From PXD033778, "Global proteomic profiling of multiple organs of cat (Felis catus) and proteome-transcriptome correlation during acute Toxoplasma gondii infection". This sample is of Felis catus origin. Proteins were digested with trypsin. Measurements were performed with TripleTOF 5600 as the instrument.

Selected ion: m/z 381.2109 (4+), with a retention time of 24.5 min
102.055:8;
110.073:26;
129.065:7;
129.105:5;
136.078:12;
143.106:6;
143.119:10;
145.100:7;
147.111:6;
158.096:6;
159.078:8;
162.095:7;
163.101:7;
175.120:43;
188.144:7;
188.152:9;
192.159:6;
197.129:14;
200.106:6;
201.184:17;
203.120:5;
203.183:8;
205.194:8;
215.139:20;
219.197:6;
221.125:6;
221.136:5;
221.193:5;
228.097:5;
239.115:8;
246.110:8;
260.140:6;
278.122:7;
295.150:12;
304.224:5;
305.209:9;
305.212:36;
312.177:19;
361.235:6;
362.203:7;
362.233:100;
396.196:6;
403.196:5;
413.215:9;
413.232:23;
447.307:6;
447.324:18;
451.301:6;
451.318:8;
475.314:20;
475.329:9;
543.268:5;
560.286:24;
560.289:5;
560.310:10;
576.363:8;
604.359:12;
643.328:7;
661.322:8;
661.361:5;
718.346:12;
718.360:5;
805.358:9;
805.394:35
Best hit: (itraq8)-GLEISGTFTHR
Confidence: almost certain, 99%
Mods: an iTRAQ 8-plex tag on the N-terminus
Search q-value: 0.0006
Organism: Felis catus
Peak labels: 102.055 imm(E), 110.073 imm(H), 158.096 y1-NH3, 159.078 GT internal, 175.120 y1, 228.097 SGT-H2O internal, 239.115 TH internal, 246.110 SGT internal, 295.150 y2-NH3, 305.212 cleaved tag, 312.177 y2, 362.233 b1, 396.196 y3-NH3, 403.196 y7++, 413.232 y3, 447.324 a2, 475.314 b2, 543.268 y4-NH3, 560.289 y4, 576.363 a3, 604.359 b3, 643.328 y5-H2O, 718.360 y6, 805.394 y7